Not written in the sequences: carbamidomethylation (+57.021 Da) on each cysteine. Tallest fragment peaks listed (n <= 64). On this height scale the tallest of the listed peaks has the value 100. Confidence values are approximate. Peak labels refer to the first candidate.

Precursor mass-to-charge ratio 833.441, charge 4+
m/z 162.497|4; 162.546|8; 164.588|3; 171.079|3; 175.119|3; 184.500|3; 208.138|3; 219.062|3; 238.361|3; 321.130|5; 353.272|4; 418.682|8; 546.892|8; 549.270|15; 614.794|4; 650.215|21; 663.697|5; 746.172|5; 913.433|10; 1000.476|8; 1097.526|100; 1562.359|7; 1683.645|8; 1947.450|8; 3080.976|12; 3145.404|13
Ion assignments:
175.12  y1+
549.27  y9++
913.43  y7+
1000.48  y8+
1097.53  y9+
Peptide call: LKETSEHALKKPVVDCVISVPSFFTDVER [low, 60%]

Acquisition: The specimen is from Carassius carassius. Proteins were digested with trypsin. Measured on Q Exactive.